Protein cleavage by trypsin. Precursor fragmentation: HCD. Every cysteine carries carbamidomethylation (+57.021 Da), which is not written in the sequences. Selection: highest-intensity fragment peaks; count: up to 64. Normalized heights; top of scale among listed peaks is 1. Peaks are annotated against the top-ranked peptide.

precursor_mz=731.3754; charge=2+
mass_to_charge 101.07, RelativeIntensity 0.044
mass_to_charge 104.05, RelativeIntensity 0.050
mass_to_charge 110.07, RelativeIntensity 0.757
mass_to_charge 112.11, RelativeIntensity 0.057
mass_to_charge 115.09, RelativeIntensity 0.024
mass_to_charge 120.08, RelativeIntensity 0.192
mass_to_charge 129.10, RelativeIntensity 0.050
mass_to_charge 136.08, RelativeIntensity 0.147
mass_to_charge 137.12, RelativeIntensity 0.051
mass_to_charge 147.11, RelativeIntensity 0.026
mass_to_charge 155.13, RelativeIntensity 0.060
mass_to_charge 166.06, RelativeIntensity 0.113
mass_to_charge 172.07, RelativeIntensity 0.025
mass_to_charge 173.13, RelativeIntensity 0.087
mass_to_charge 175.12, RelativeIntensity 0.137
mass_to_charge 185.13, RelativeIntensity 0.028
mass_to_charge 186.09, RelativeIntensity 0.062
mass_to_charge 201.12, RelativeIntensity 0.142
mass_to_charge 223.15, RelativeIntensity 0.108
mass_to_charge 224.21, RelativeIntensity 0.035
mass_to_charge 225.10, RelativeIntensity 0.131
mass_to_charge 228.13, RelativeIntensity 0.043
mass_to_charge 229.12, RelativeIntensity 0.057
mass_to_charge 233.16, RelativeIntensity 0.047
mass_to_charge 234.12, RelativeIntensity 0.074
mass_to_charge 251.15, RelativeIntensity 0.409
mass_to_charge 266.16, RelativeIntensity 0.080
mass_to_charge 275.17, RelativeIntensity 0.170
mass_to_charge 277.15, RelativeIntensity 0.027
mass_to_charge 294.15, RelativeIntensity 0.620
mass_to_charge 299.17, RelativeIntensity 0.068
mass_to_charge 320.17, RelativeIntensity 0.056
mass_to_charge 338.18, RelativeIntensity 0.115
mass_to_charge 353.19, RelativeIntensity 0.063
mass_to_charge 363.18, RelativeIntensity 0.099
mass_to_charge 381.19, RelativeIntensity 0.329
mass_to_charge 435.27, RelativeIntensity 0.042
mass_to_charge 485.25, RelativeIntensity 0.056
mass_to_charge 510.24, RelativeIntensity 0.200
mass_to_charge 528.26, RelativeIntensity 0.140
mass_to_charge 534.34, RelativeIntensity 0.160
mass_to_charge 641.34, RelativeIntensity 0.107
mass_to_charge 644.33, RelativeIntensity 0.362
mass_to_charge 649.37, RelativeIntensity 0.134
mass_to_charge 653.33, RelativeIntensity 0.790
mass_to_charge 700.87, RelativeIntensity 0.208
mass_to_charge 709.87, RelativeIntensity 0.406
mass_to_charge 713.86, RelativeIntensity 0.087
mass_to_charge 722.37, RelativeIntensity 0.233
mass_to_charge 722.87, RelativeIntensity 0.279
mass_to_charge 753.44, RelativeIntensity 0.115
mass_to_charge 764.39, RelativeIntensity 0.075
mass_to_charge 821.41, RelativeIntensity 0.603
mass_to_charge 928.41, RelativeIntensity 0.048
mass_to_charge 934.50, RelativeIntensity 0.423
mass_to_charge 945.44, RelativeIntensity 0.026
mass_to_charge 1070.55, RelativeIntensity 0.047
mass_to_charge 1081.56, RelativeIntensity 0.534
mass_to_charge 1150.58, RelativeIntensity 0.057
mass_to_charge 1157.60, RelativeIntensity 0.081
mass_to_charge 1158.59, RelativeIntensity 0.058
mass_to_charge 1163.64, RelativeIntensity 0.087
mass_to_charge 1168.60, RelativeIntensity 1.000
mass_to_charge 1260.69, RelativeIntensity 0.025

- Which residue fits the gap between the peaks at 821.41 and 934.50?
  The interval measures 113.09 and matches leucine or isoleucine (L/I), residue mass 113.08.

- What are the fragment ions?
  175.12 → y1+
435.27 → y3+
534.34 → y4+
649.37 → y5+
764.39 → y6+
821.41 → y7+
934.50 → y8+
1081.56 → y9+
1168.60 → y10+
653.33 → y11++
294.15 → b2+
381.19 → b3+
528.26 → b4+
641.34 → b5+
928.41 → b8+
644.33 → b11++
1150.58 → y10-H2O+
363.18 → b3-H2O+
510.24 → b4-H2O+
129.10 → a1+
266.16 → a2+
353.19 → a3+
722.37 → prec-H2O++
722.87 → prec-NH3++
225.10 → int. HS
485.25 → int. HSFL
110.07 → imm H
120.08 → imm F

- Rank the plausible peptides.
    (carb)-LHSFLGDDVFLR [99%]

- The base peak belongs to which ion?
  m/z 1168.60 represents y10+, namely the last 10 residues (SFLGDDVFLR), charge 1+.